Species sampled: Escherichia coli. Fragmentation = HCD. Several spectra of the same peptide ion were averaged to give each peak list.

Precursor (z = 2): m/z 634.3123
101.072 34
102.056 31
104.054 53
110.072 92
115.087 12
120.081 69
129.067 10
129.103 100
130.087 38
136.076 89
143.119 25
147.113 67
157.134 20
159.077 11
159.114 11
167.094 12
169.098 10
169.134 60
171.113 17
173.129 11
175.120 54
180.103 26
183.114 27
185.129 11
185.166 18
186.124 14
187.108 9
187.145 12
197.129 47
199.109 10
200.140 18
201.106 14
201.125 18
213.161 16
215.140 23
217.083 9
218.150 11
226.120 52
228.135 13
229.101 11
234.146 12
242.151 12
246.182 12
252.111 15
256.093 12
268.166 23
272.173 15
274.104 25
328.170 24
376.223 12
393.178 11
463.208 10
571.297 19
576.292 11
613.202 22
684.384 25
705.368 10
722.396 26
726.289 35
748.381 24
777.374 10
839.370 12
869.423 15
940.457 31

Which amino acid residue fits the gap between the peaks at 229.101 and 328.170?
Delta = 99.069; match: valine (V) (residue mass 99.068).

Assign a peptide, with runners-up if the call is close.
MPVAGMAAYAASK
Posterior probability: 0.99
Competing matches: none close

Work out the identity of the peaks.
y1-H2O: 129.103
immonium Y: 136.076
y1: 147.113
immonium M: 104.054
y1-NH3: 130.087
y10: 940.457
b3: 328.170
int PVA: 268.166
y9: 869.423
a2: 201.106
int VAG: 228.135
y4: 376.223
y2: 234.146
int YAAS: 393.178
b2: 229.101